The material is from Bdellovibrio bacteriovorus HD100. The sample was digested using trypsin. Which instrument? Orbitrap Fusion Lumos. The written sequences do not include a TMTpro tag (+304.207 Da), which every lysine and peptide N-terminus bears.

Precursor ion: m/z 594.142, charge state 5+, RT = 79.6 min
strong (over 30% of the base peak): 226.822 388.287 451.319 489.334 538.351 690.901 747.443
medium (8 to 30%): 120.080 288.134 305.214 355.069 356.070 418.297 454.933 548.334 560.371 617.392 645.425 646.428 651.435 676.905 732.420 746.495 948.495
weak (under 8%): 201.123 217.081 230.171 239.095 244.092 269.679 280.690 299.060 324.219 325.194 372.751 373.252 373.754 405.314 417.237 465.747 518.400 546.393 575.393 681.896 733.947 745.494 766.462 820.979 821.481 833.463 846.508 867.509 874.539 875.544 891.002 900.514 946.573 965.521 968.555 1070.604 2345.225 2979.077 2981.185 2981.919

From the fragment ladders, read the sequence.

Since the precursor at m/z 594.142 has charge 5+, its neutral mass is 2965.674 Da.

y ions: C-terminus first, starting mass water plus a proton (19.018):
y1 451.319: +432.301 = K(+304.21)
y2 538.351: +87.032 = S
y3 651.435: +113.084 = L/I
y4 766.462: +115.027 = D
y5 867.509: +101.047 = T
y6 968.555: +101.046 = T
Difference between MH+ and the last y ion: 1998.13 = a gap, left open

The b series goes from the N-terminus, and its starting value is a proton (1.007):
b1 418.297: +417.290 = L/I with the terminal +304.21
b2 489.334: +71.037 = A
b3 560.371: +71.037 = A
b4 617.392: +57.021 = G
b5 732.420: +115.028 = D
b6 833.463: +101.043 = T
b7 948.495: +115.032 = D

Across the two ladders, b 948.495 to the complement of y 968.555: 1050.64 = a gap, left open

The steps fix LAAGDTD<gap 1050.64>TTDLSK, where a mass stands for residues that they leave open. I and L are not distinguished.

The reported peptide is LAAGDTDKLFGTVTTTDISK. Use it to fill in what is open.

Gap 1050.64 -> K(tmtpro)LFGTVT (1050.640)
Total: 2965.679 Da calculated, 2965.674 Da from the precursor.

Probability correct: 99%
What each peak is:
- imm(F), 120.08
- int TV, 201.12
- int DT, 217.08
- int AGD, 244.09
- y2^2, 269.68
- intact tag, 305.21
- b1, 418.30
- y1, 451.32
- b2, 489.33
- int KL-CO, 518.40
- y2, 538.35
- int KL, 546.39
- int DK, 548.33
- b3, 560.37
- b4, 617.39
- y3, 651.44
- b8-H2O^2, 681.90
- b8^2, 690.90
- b5, 732.42
- b9^2, 747.44
- y4, 766.46
- b10^2, 820.98
- b10^2 isotope, 821.48
- b6, 833.46
- y5, 867.51
- b12-H2O^2, 891.00
- b7, 948.50
- y6, 968.56